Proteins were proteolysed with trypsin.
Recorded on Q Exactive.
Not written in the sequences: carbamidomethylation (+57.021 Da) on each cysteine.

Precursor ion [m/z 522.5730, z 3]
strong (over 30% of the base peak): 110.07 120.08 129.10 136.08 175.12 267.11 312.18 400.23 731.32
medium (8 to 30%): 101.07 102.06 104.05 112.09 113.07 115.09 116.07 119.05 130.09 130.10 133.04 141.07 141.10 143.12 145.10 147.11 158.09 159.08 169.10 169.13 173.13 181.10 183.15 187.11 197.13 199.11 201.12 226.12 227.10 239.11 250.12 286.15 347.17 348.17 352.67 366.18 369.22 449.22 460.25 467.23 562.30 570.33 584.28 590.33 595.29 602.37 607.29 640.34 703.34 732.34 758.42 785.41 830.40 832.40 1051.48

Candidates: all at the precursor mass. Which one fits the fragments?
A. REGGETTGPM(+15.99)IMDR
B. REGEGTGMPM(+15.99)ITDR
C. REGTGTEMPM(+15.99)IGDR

C, i.e. REGTGTEMPM(+15.99)IGDR. Per candidate, the matched b and y ions number 4 for A, 2 for B and 7 for C.

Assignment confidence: high
Fragment ions:
imm E: 102.06
imm M: 104.05
imm R-NH3: 112.09
y1-NH3+: 158.09
y1+: 175.12
b2+: 286.15
y3+: 347.17
y6++: 352.67
b7++: 366.18
y4+: 460.25
b6-H2O+: 584.28
y5+: 607.29
y6-CH4SO+: 640.34